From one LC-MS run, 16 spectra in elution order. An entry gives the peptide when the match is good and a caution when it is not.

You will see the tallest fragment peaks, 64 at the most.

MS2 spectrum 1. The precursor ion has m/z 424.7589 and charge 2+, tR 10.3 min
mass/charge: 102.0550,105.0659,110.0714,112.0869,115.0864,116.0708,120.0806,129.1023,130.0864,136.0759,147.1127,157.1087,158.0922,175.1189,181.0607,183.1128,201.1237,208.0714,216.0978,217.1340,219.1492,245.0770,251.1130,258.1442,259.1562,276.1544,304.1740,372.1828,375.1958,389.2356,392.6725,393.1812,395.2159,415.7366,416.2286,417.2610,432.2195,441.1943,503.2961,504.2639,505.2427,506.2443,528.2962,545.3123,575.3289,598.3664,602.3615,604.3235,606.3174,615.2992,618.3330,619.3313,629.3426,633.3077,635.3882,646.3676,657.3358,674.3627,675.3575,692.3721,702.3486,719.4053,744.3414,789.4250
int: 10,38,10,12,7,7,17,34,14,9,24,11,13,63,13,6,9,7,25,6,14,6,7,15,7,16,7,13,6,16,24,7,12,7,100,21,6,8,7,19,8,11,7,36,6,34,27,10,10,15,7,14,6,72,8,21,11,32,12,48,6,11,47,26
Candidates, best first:
- GRYVVVR (90%)
Calculated monoisotopic mass: 847.5028 Da
Bonds covered: 3 of 6
Taxon: Akkermansia muciniphila
Peak annotations:
112.09,immonium R-NH3
136.08,immonium Y
157.11,y1-H2O
158.09,y1-NH3
175.12,y1
575.33,b5
635.39,y5

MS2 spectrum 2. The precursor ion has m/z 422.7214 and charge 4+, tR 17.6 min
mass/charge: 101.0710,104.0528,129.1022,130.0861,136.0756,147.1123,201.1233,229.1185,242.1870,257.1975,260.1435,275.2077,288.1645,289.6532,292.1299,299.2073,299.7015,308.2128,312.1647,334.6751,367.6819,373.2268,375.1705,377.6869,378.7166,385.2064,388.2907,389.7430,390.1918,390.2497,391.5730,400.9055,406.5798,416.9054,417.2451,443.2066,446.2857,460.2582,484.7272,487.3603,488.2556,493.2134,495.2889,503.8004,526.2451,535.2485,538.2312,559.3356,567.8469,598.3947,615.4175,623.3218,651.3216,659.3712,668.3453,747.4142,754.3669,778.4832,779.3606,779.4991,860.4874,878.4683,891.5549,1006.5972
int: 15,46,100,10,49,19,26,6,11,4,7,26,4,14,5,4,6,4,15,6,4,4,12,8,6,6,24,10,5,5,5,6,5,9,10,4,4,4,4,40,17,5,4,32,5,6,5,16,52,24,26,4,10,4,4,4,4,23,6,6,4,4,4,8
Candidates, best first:
- MRHSLEMTTAIQAAK (90%)
Calculated monoisotopic mass: 1686.8545 Da
Bonds covered: 4 of 14
Taxon: Akkermansia muciniphila
Peak annotations:
101.07,immonium Q
104.05,immonium M
129.10,y1-H2O
130.09,y1-NH3
147.11,y1
201.12,y2-NH3
377.69,b6++
417.25,y4
443.21,b7++
484.73,b8-H2O++
535.25,b9-H2O++
754.37,b6
Probable second peptide in the scan: MKDIYQVIKK, 3+, precursor 422.58. Ions: b2 260.14, y2 275.21, b3 375.17, y3 388.29, y4 487.36, b4 488.26, y5 615.42, y6 778.48, y8 1006.60

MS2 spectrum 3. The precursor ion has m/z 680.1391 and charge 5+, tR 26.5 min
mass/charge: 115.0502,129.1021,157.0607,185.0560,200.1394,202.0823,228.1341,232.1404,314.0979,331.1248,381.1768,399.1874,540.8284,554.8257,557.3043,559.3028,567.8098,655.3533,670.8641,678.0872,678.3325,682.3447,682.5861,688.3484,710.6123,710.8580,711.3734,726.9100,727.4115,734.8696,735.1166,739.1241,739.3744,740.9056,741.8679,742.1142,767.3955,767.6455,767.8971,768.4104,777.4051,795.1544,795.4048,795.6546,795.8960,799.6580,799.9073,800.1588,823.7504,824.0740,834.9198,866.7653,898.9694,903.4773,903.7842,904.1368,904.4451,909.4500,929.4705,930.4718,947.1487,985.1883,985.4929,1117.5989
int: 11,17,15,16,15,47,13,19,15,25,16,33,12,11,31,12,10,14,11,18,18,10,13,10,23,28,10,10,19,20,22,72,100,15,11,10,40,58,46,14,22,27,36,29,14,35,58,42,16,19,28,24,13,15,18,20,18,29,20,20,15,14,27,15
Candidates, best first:
- SNEINLQEFKMHEKDSGSSSYQIARLTQR (90%)
Calculated monoisotopic mass: 3395.6528 Da
Bonds covered: 10 of 28
Taxon: Akkermansia muciniphila
Peak annotations:
185.06,b2-NH3
202.08,b2
314.10,b3-NH3
331.12,b3
688.35,y18+++
777.41,y14++
823.75,y21+++
834.92,y15++
866.77,y22+++
898.97,y16++
909.45,y23+++
947.15,y24+++

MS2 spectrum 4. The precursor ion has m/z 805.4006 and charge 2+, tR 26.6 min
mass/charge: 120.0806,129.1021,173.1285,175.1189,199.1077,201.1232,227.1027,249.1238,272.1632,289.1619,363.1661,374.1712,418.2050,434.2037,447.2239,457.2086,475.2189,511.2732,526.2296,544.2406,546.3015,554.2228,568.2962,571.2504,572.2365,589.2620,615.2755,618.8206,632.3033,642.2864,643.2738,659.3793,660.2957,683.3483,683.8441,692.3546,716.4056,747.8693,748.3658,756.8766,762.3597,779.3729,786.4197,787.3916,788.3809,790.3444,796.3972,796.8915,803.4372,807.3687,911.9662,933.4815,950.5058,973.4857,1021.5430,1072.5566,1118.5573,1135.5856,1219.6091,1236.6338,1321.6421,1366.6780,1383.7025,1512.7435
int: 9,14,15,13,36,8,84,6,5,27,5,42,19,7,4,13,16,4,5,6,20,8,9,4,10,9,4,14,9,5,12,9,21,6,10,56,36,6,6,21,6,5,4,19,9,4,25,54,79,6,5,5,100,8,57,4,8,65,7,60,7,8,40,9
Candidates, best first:
- PEFTNAFSGLKENR (99%)
Calculated monoisotopic mass: 1608.7896 Da
Bonds covered: 13 of 13
Taxon: Akkermansia muciniphila
Peak annotations:
120.08,immonium F
175.12,y1
199.11,a2
227.10,b2
249.12,int(FT)
289.16,y2
363.17,int(FTN)
374.17,b3
418.21,y3
434.20,int(FTNA)
447.22,a4
457.21,b4-H2O
475.22,b4
511.27,y9++
546.30,y4
568.30,y10++
571.25,b5-H2O
572.24,b5-NH3
589.26,b5
618.82,y11++
632.30,a6
642.29,b6-H2O
643.27,b6-NH3
659.38,y5
660.30,b6
683.35,y12-H2O++
683.84,y12-NH3++
692.35,y12++
716.41,y6
747.87,y13-H2O++
748.37,y13-NH3++
756.88,y13++
779.37,a7
790.34,b7-NH3
796.40,precursor-H2O++
796.89,precursor-NH3++
803.44,y7
807.37,b7
933.48,y8-NH3
950.51,y8
1021.54,y9
1118.56,y10-NH3
1135.59,y10
1219.61,y11-NH3
1236.63,y11
1321.64,b12
1366.68,y12-NH3
1383.70,y12
1512.74,y13

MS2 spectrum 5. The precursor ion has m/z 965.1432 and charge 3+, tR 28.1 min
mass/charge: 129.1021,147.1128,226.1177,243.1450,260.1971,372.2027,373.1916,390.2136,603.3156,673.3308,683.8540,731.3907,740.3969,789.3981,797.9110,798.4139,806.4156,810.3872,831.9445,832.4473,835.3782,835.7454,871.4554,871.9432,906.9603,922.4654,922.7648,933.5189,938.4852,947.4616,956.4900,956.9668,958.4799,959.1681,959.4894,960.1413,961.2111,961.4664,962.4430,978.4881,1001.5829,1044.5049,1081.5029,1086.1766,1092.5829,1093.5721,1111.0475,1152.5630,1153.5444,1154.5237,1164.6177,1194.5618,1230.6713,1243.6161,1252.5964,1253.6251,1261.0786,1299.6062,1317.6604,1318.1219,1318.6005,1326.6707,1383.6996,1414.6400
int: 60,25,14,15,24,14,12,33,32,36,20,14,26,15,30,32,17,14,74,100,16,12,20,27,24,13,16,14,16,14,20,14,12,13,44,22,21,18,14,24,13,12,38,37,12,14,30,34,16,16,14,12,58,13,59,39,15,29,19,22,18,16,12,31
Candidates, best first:
- KNFPADHKWNKLDFACGDMNTSIIK (99%)
Calculated monoisotopic mass: 2892.4051 Da
Bonds covered: 13 of 24
Taxon: Akkermansia muciniphila
Peak annotations:
129.10,y1-H2O
147.11,y1
226.12,b2-NH3
243.15,b2
260.20,y2
372.20,b3-H2O
373.19,b3-NH3
390.21,b3
673.33,b6
683.85,b11++
731.39,b12-H2O++
740.40,b12++
789.40,b13-NH3++
797.91,b13++
798.41,b13++ isotope
810.39,b7
906.96,b15++
938.49,b8
961.47,y9-NH3
978.49,y9
1081.50,y10
1111.05,y19++
1252.60,y22++
1261.08,b22++
1299.61,y12
1414.64,y13

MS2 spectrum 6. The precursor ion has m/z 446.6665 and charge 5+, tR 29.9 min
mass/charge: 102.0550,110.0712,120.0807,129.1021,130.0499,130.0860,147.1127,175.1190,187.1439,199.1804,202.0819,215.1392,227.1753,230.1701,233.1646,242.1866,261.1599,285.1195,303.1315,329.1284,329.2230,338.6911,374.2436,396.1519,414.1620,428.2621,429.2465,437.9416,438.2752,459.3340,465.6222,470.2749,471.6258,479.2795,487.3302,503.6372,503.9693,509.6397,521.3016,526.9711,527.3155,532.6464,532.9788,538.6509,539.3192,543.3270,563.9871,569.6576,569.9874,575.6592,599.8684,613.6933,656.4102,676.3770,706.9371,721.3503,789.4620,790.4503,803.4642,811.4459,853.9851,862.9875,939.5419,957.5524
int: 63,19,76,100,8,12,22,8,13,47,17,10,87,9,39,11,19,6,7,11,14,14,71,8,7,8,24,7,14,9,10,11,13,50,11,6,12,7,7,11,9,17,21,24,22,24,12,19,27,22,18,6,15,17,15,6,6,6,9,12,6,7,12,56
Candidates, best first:
- ILFLESNTLLKPAIHTYKK (99%)
Calculated monoisotopic mass: 2228.2933 Da
Bonds covered: 15 of 18
Taxon: Akkermansia muciniphila
Peak annotations:
102.06,immonium E
110.07,immonium H
120.08,immonium F
129.10,y1-H2O
130.09,y1-NH3
147.11,y1
187.14,int(TL-CO)
199.18,a2
202.08,int(SN)
215.14,int(TL)
227.18,b2
242.19,int(LK)
261.16,y4-H2O++
285.12,int(SNT-H2O)
303.13,int(SNT)
338.69,y5++
374.24,b3
437.94,y11+++
438.28,y3
459.33,a4
470.27,y8-H2O++
471.63,y12+++
479.28,y8++
487.33,b4
509.64,y13+++
538.65,y14+++
539.32,y4
543.33,y9++
599.87,y10++
656.41,y11++
676.38,y5
706.94,y12++
789.46,y6
862.99,y15-H2O++
939.54,y8-H2O
957.55,y8

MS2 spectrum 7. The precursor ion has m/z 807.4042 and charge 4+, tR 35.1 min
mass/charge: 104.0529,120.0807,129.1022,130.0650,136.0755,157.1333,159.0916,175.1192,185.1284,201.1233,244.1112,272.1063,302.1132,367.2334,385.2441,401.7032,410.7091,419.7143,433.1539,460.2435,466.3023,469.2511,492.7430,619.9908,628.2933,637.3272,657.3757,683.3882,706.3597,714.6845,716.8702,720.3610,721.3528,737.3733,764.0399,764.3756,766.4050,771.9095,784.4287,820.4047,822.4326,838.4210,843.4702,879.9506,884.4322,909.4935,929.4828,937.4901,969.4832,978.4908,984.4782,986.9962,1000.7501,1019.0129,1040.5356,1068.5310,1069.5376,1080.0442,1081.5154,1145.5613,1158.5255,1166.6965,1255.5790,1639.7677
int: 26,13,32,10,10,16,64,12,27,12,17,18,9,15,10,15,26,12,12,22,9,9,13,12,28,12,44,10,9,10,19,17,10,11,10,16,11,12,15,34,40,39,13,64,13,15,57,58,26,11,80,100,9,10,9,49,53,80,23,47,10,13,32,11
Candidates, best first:
- QRFGFTTVMWDVDTNDWRKPGSSVVAAR (90%)
Calculated monoisotopic mass: 3225.5778 Da
Bonds covered: 12 of 27
Taxon: Akkermansia muciniphila
Peak annotations:
104.05,immonium M
120.08,immonium F
159.09,immonium W
175.12,y1
201.12,int(TV)
302.11,int(WD)
410.71,b7-H2O++
419.71,b7++
433.15,int(MWD)
460.24,b8-H2O++
469.25,b8++
619.99,y17+++
657.38,y12++
720.36,y19+++
737.37,b6
764.04,y20+++
764.38,y20+++ isotope
771.91,y14++
820.40,b7-H2O
822.43,y15++
838.42,b7
843.47,y9
879.95,y16++
909.49,a8
929.48,y17++
937.49,b8
978.49,y18-NH3++
987.00,y18++
1040.54,a9
1068.53,b9
1069.54,b9 isotope
1080.04,y19++
1145.56,y20++

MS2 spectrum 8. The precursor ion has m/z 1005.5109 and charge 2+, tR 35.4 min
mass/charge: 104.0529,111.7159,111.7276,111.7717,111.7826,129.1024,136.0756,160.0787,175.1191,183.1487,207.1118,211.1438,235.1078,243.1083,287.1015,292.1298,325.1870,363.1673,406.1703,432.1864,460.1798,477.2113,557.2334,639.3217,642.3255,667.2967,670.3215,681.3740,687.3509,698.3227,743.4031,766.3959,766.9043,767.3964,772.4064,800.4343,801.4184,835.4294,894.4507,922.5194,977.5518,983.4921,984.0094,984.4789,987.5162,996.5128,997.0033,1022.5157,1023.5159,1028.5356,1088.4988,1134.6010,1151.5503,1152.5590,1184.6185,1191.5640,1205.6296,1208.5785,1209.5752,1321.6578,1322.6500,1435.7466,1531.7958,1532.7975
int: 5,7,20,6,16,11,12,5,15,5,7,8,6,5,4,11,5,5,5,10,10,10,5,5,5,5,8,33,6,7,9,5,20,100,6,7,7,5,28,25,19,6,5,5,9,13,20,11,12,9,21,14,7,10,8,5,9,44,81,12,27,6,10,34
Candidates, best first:
- FITDGDRAPDNMLLLYR (90%)
Calculated monoisotopic mass: 2009.0040 Da
Bonds covered: 7 of 16
Taxon: Akkermansia muciniphila
Peak annotations:
104.05,immonium M
136.08,immonium Y
175.12,y1
667.30,b12++
681.37,y11++
767.40,y13++
922.52,y7
996.51,precursor-H2O++
997.00,precursor-NH3++
1088.50,b10
1134.60,y9
1205.63,y10

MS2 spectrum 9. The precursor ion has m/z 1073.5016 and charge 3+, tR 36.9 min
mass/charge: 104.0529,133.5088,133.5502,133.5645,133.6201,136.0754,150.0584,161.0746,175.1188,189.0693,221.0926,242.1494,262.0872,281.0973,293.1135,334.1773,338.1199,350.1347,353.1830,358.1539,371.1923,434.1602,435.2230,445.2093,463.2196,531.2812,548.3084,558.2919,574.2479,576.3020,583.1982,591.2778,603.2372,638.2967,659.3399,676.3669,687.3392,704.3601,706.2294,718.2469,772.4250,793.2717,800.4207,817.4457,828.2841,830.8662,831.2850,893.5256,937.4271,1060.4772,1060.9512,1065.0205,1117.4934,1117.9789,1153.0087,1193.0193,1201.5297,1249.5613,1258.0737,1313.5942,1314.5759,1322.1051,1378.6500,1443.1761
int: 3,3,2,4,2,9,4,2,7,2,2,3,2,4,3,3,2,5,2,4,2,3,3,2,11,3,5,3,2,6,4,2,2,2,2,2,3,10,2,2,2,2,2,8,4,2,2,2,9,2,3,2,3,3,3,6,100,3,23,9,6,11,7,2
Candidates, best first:
- LGYELQLPANMDNVAYYGRGPEENYADR (90%)
Calculated monoisotopic mass: 3217.4775 Da
Bonds covered: 12 of 27
Taxon: Akkermansia muciniphila
Peak annotations:
104.05,immonium M
136.08,immonium Y
175.12,y1
221.09,int(GY)
242.15,int(LQ)
293.11,int(YE)
334.18,b3
350.13,int(GYE)
353.18,int(ELQ-H2O)
371.19,int(ELQ)
435.22,a4
445.21,b4-H2O
463.22,b4
548.31,a5
558.29,b5-H2O
576.30,b5
638.30,y5
676.37,a6
687.34,b6-NH3
704.36,b6
800.42,b7-NH3
817.45,b7
830.87,y14++
937.43,y16++
1060.48,y18++
1117.49,y19++
1153.01,y20++
1193.02,y21-NH3++
1201.53,y21++
1249.56,y22-NH3++
1258.07,y22++
1313.59,y23-NH3++
1322.11,y23++
1378.65,y24++
1443.18,y25++

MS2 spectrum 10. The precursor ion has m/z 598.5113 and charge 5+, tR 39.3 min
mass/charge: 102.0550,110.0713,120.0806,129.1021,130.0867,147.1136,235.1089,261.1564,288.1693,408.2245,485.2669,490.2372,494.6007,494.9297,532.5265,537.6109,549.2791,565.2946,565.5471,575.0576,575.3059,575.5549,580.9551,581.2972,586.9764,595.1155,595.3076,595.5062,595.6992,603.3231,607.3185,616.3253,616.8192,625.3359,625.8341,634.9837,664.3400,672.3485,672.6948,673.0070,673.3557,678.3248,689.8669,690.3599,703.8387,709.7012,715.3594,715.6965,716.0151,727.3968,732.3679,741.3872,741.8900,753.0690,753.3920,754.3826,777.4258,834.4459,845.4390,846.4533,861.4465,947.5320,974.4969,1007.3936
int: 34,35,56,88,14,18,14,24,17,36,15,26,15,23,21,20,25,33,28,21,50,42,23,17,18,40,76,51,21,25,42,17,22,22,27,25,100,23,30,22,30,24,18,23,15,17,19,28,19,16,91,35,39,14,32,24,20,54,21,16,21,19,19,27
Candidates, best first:
- AFRDLELEKELHEEACKLGLGAQFGGK (99%)
Calculated monoisotopic mass: 2987.5175 Da
Bonds covered: 17 of 26
Taxon: Akkermansia muciniphila
Peak annotations:
102.06,immonium E
110.07,immonium H
120.08,immonium F
129.10,y1-H2O
130.09,y1-NH3
147.11,y1
261.16,y3
408.22,y4
490.24,b4
494.60,b12+++
537.61,b13+++
581.30,y12-NH3++
595.12,precursor-NH3^5
603.32,b5
607.32,y6
616.33,b10++
616.82,y13-NH3++
625.34,y13++
625.83,y13++ isotope
664.34,y7
672.35,y19+++
689.87,y14++
715.36,y20+++
715.70,y20+++ isotope
732.37,b6
741.39,b12++
741.89,b12++ isotope
753.07,y21+++
754.38,y15++
777.43,y8
834.45,y9
845.44,b7
947.53,y10
974.50,b8

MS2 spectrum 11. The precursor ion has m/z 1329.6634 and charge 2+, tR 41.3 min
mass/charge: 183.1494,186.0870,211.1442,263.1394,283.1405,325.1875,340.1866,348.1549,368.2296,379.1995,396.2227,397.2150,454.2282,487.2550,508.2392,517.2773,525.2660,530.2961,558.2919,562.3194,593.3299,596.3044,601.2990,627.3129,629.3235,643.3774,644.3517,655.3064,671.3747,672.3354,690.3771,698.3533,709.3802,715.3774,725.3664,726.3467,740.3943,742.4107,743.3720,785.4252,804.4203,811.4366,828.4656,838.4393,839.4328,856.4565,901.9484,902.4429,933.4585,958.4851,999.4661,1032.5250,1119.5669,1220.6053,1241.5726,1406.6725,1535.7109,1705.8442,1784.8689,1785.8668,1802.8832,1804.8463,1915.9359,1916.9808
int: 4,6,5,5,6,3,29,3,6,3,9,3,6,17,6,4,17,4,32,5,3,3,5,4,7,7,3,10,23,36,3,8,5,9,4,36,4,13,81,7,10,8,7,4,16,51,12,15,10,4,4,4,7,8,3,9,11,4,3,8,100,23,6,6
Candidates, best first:
- ANPLEFAIPGIEGETSVENQGSSLAK (98%)
Calculated monoisotopic mass: 2657.3184 Da
Bonds covered: 17 of 25
Taxon: Akkermansia muciniphila
Peak annotations:
183.15,int(PL-CO)
186.09,b2
211.14,int(PL)
283.14,b3
325.19,int(NPL)
340.19,int(PLE)
348.15,int(EFA)
368.23,a4
379.20,b4-NH3
396.22,b4
454.23,int(NPLE)
487.26,int(PLEF)
508.24,b5-NH3
525.27,b5
558.29,int(PLEFA)
562.32,y6
655.31,b6-NH3
671.37,int(PLEFAI)
672.34,b6
690.38,y7
715.38,a7
725.37,b7-H2O
726.35,b7-NH3
743.37,b7
804.42,y8
828.47,a8
838.44,b8-H2O
839.43,b8-NH3
856.46,b8
901.95,y18++
902.44,y18++ isotope
933.46,y9
958.49,y19++
1032.53,y10
1119.57,y11
1220.61,y12
1406.67,y14
1535.71,y15
1705.84,y17
1784.87,y18-H2O
1785.87,y18-NH3
1802.88,y18
1915.94,y19

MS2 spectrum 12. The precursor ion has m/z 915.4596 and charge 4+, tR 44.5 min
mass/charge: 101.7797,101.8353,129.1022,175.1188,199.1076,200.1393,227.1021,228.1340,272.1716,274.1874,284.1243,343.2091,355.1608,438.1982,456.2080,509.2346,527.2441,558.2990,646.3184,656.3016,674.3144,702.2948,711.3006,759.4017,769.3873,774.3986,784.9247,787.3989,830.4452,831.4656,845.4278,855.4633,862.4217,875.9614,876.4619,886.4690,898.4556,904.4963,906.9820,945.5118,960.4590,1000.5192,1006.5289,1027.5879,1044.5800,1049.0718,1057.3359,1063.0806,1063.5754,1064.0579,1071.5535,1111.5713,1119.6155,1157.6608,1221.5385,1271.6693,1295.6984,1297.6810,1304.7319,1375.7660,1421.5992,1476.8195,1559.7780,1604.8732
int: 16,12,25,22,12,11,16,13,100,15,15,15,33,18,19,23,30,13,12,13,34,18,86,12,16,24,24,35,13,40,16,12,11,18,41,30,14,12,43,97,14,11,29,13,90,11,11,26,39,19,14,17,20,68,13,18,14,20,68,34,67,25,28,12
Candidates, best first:
- NITKDTAGNPVALGDKIVTCIIPCGTCDACLNTPAR (90%)
Calculated monoisotopic mass: 3657.7987 Da
Bonds covered: 14 of 35
Taxon: Akkermansia muciniphila
Peak annotations:
175.12,y1
200.14,a2
228.13,b2
343.21,y3
558.30,y5
702.29,y14-H2O++
711.30,y14++
774.40,y7
845.43,y8
904.50,b18++
960.46,y9
1006.53,b20++
1063.08,b21++
1063.58,b21++ isotope
1111.57,b11
1119.62,b22++
1221.54,y12
1295.70,b13
1421.60,y14

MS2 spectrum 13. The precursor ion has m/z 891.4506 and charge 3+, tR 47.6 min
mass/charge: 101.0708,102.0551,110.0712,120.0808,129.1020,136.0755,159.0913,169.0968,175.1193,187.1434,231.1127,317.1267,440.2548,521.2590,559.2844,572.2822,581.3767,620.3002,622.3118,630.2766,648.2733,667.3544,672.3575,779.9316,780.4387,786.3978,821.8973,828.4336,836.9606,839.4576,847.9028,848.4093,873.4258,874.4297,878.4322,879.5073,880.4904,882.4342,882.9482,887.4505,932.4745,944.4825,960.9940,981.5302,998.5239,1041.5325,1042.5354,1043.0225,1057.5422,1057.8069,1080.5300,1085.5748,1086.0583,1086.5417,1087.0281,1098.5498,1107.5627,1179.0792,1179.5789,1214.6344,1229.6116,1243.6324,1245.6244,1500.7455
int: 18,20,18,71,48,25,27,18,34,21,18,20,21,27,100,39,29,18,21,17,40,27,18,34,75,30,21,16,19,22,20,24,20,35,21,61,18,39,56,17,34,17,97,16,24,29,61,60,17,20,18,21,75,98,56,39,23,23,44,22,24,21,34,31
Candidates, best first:
- ITTWSYGVEQAQDEVYRVVTATR (90%)
Calculated monoisotopic mass: 2671.3242 Da
Bonds covered: 8 of 22
Peak annotations:
101.07,immonium Q
102.06,immonium E
136.08,immonium Y
159.09,immonium W
175.12,y1
187.14,a2
874.43,y15-NH3++
882.95,y15++
932.47,y16++
960.99,y17++
1042.54,y18++
1086.06,y19++
1179.08,y20++
1179.58,y20++ isotope
1229.61,y21++

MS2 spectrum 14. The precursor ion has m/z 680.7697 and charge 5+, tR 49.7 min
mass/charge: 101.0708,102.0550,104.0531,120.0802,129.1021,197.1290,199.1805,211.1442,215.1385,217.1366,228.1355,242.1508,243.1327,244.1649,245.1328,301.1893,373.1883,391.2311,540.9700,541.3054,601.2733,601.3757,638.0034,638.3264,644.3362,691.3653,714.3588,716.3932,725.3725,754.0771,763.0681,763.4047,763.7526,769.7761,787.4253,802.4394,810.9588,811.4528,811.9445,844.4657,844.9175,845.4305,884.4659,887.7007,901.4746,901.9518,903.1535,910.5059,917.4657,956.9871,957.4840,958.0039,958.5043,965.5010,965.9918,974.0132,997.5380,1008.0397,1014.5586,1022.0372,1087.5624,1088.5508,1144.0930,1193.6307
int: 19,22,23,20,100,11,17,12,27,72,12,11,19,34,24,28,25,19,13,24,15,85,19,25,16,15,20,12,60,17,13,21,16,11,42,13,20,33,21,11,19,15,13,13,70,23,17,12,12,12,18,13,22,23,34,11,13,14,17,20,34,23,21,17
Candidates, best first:
- MIQLDEPVLREHYAHILDLVINGEPLFPK (90%)
Calculated monoisotopic mass: 3398.8061 Da
Bonds covered: 10 of 28
Taxon: Akkermansia muciniphila
Peak annotations:
101.07,immonium Q
102.06,immonium E
104.05,immonium M
120.08,immonium F
129.10,y1-H2O
197.13,int(PV)
211.14,int(PL)
217.14,a2
228.14,int(IN)
242.15,int(IQ)
244.16,y2
245.13,b2
301.19,y5++
373.19,b3
391.23,y3
601.38,y5
725.37,b18+++
763.07,b19+++
763.40,b19+++ isotope
787.43,y7
844.47,y15-NH3++
884.47,y8-NH3
901.47,y8
997.54,y9-NH3
1014.56,y9
1087.56,b18++
1144.09,b19++
1193.63,b20++

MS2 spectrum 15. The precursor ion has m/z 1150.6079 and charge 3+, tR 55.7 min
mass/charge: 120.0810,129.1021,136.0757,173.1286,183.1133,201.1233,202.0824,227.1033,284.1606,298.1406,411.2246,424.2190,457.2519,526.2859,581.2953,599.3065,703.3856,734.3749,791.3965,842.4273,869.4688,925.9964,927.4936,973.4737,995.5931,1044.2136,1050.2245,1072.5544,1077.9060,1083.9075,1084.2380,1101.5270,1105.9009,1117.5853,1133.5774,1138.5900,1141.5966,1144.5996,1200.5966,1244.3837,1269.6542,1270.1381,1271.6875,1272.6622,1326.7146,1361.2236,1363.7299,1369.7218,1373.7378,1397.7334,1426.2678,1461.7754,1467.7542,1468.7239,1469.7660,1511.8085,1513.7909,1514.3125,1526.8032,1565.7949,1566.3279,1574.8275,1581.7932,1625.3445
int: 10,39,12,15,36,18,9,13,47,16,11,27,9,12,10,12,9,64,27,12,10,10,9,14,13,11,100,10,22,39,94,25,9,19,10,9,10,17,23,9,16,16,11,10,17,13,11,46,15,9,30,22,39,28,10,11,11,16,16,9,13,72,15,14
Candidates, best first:
- VTTPEAISIVERTLSGTINPGLVQMFRDYGGK (90%)
Calculated monoisotopic mass: 3448.8024 Da
Bonds covered: 14 of 31
Taxon: Akkermansia muciniphila
Peak annotations:
120.08,immonium F
129.10,y1-H2O
136.08,immonium Y
173.13,a2
183.11,b2-H2O
201.12,b2
227.10,int(PE)
284.16,b3-H2O
298.14,int(PEA)
411.22,int(PEAI)
424.22,y4
581.30,b6-H2O
599.31,b6
734.37,y13++
791.40,y14++
842.43,y7
869.47,b17-H2O++
926.00,b18-H2O++
973.47,y8
1050.22,y29+++
1083.91,y30+++
1084.24,y30+++ isotope
1101.53,y9
1117.59,y31+++
1144.60,precursor-H2O+++
1200.60,y10
1269.65,y23++
1361.22,y25-NH3++
1369.72,y25++
1426.27,y26++
1461.78,y27++
1467.75,y13
1513.79,b28++
1565.79,y29-H2O++
1566.33,y29-NH3++
1574.83,y29++
1581.79,y14
1625.34,y30++

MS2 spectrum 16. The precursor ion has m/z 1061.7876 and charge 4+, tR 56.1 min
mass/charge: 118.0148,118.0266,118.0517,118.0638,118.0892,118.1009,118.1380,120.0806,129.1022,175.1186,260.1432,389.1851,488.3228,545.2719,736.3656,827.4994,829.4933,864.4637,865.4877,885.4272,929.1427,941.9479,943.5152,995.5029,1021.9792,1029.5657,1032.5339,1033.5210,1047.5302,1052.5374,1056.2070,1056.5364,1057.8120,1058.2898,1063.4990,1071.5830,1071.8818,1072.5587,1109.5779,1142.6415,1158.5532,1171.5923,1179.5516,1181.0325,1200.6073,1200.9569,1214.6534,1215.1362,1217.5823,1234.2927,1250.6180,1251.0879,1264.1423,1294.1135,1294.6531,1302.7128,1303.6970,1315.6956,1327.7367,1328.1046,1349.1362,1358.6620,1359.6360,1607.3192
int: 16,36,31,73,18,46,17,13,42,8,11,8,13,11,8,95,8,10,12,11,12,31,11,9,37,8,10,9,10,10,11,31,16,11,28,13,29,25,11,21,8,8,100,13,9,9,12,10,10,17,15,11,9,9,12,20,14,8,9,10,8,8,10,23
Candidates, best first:
- MKEGVTSWLPTTLTLSPKVLEDVCASVAEYMKNQEFAK (60%)
Peak annotations:
120.08,immonium F
129.10,y1-H2O
260.14,b2
389.19,b3
545.27,b5
736.37,y6
864.46,y7
995.50,y8
1032.53,b9
1158.55,y9
1358.66,y11

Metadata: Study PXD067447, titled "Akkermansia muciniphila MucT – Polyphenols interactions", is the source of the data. This one is from Akkermansia muciniphila ATCC BAA-835. Sample details: strain: MucT (ATCC BAA-835); material: cells; medium: basal medium; treatment: vehicle control; time: 12 h. Digested with trypsin. Setup: Orbitrap Exploris 480, HCD.